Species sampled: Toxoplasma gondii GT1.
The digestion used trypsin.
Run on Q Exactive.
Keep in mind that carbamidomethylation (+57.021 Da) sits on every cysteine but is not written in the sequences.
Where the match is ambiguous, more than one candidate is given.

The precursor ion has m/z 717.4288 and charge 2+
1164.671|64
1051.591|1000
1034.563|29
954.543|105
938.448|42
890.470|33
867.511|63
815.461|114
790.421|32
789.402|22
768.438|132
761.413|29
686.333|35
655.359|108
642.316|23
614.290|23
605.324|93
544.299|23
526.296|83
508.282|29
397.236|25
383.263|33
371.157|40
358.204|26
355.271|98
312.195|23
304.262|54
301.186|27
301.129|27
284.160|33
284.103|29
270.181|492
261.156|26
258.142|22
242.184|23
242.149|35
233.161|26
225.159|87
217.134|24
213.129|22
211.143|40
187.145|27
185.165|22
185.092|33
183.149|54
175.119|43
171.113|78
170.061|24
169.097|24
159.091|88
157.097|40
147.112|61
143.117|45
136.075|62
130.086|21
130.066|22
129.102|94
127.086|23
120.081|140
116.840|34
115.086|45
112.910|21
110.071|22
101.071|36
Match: LGVLPSVIFSFVR
Confidence: almost certain
Modified residues: none
Molecular formula: C70H112N16O16
Calculated mass: 1432.8442 Da
Share of listed intensity explained: 66%
Bonds covered: 9 of 12
Protein's organism: Toxoplasma gondii
Order taken from the database: L1-G2, S10-V12
Annotation:
1164.671|64 [y10]
1051.591|1000 [y9]
1034.563|29 [y9-NH3]
954.543|105 [y8]
938.448|42 [n/a]
890.470|33 [n/a]
867.511|63 [y7]
815.461|114 [n/a]
790.421|32 [n/a]
789.402|22 [n/a]
768.438|132 [y6]
761.413|29 [n/a]
686.333|35 [n/a]
655.359|108 [y5]
642.316|23 [n/a]
614.290|23 [n/a]
605.324|93 [n/a]
544.299|23 [n/a]
526.296|83 [y9²⁺]
508.282|29 [y4]
397.236|25 [n/a]
383.263|33 [b4]
371.157|40 [n/a]
358.204|26 [n/a]
355.271|98 [a4]
312.195|23 [n/a]
304.262|54 [n/a]
301.186|27 [n/a]
301.129|27 [n/a]
284.160|33 [internal-PSV]
284.103|29 [n/a]
270.181|492 [b3]
261.156|26 [n/a]
258.142|22 [n/a]
242.184|23 [a3]
242.149|35 [n/a]
233.161|26 [n/a]
225.159|87 [n/a]
217.134|24 [n/a]
213.129|22 [n/a]
211.143|40 [internal-LP]
187.145|27 [n/a]
185.165|22 [n/a]
185.092|33 [internal-PS]
183.149|54 [internal-LP-CO]
175.119|43 [y1]
171.113|78 [b2]
170.061|24 [n/a]
169.097|24 [n/a]
159.091|88 [n/a]
157.097|40 [internal-GV]
147.112|61 [n/a]
143.117|45 [a2]
136.075|62 [n/a]
130.086|21 [n/a]
130.066|22 [n/a]
129.102|94 [internal-GV-CO]
127.086|23 [n/a]
120.081|140 [imm F]
116.840|34 [n/a]
115.086|45 [n/a]
112.910|21 [n/a]
110.071|22 [n/a]
101.071|36 [n/a]